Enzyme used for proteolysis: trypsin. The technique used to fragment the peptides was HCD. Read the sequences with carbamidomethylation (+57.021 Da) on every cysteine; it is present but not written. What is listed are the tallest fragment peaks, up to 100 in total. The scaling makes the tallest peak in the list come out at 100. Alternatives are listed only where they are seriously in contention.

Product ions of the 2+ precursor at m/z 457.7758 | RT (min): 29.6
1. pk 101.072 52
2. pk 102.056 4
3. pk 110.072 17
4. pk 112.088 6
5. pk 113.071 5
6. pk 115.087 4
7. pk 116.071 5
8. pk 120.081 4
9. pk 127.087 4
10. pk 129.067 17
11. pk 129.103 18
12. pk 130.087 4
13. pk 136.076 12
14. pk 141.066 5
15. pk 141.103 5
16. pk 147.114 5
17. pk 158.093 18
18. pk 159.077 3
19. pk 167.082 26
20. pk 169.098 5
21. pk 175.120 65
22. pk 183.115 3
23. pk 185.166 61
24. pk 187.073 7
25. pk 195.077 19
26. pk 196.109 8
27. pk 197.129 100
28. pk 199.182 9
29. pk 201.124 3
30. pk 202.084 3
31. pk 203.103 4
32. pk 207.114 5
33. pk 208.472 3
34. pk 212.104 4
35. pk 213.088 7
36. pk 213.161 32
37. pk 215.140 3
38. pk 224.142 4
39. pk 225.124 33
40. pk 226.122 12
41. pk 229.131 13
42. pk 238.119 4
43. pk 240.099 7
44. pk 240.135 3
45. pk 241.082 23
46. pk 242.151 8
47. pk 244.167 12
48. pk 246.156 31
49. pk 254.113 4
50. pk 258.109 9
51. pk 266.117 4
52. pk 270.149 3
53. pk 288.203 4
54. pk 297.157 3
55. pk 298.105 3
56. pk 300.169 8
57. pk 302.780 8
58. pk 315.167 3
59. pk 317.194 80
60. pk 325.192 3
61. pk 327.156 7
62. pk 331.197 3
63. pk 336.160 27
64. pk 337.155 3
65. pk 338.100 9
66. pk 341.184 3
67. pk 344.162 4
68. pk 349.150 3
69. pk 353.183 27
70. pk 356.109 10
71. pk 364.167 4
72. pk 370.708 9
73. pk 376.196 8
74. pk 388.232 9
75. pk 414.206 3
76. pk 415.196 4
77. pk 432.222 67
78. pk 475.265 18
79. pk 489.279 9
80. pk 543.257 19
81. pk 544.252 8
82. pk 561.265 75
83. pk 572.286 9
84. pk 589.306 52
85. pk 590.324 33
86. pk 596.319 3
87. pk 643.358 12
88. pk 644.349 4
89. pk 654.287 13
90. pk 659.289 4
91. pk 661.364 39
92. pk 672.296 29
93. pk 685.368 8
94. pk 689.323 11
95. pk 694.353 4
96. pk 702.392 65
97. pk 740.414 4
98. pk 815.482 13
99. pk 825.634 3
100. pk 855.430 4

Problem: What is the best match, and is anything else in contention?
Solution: VLLNSAAAR (confidence 99%)

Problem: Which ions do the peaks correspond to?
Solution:
m/z 175.120: y1 +R
m/z 246.156: y2 +A
m/z 317.194: y3 +A
m/z 388.232: y4 +A
m/z 475.265: y5 +S
m/z 589.306: y6 +N
m/z 702.392: y7 +L
m/z 815.482: y8 +L
m/z 213.161: b2 +VL
m/z 158.093: y1-17
m/z 229.131: y2-17
m/z 300.169: y3-17
m/z 572.286: y6-17
m/z 685.368: y7-17
m/z 185.166: a2
m/z 297.157: int LNS-18
m/z 315.167: int LNS
m/z 112.088: R-17 immonium

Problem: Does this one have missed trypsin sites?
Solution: No, none.

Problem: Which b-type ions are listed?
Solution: b2.

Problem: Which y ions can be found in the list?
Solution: y1, y2, y3, y4, y5, y6, y7 and y8.